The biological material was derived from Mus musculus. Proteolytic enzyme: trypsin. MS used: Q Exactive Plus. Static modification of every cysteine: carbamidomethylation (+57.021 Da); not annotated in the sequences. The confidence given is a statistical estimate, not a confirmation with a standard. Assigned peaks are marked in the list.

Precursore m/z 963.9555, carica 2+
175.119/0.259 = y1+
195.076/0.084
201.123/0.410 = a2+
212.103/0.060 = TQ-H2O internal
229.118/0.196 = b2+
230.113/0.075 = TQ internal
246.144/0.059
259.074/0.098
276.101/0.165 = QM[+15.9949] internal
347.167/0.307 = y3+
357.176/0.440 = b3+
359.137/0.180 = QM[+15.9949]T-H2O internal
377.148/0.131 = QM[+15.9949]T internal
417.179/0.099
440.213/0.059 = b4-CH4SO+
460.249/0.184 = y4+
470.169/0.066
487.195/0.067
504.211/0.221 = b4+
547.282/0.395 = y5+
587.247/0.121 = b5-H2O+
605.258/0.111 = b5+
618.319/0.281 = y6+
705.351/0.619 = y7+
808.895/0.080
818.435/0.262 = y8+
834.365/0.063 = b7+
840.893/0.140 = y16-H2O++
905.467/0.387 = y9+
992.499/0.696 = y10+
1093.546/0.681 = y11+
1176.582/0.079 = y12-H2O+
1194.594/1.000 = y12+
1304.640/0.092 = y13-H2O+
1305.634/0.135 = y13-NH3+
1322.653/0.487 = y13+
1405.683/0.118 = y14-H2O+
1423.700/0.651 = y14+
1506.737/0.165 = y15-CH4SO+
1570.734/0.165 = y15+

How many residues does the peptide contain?
Length: 18 residues.

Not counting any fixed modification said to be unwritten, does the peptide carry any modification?
Yes. Present: oxidation on M4.

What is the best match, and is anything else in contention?
DIQM[+15.9949]TQTTSSLSASLGDR
Confidence in the match: 99%

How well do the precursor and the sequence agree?
Taking 963.9573 as the calculated m/z, the error equals -1.9 ppm.

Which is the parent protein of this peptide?
Ig kappa chain V-V region MOPC 173 (P01643), residues 1 to 18 (other genes whose proteins hold it: 10).

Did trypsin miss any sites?
None.